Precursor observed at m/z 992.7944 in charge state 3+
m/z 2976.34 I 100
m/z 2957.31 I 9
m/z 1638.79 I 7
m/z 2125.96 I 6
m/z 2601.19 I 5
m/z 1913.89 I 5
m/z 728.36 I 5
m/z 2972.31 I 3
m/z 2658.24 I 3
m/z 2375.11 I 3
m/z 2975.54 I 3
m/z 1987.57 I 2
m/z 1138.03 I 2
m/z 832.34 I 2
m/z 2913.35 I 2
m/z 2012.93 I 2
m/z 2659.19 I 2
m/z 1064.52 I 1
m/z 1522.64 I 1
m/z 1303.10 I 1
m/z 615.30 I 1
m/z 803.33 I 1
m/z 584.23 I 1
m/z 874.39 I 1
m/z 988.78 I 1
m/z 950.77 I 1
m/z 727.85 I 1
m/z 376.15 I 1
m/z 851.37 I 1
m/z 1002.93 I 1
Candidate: SGSSGPETFNVGSMPSPQQQVM(ox)VGQMHR
Estimated confidence: 50%
Other candidates: SGSSGPETFNVGSMPSPQQQVMVGQM(ox)HR 40%
Species: Homo sapiens
Precursor neutral mass: 2975.361 Da
Peak annotations under the best match: 874.39: y(7)+; 615.30: y(10)++; 727.85: y(12)++; 1638.79: y(14)+; 1913.89: y(17)+; 2012.93: y(18)+; 2375.11: y(21)+; 2601.19: y(23)+; 2658.24: y(24)+; 376.15: b(5)+; 1522.64: b(16)+; 584.23: b(7)-H2O+; 832.34: b(9)-H2O+; 2976.34: precursor+

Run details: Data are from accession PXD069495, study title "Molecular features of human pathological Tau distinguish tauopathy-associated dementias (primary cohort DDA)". Sample species: Homo sapiens. Conditions of this sample: material: cerebral cortex; clinical group: chronic traumatic encephalopathy; extract: sarkosyl-insoluble fraction. Protein cleavage by trypsin. MS used: timsTOF Pro.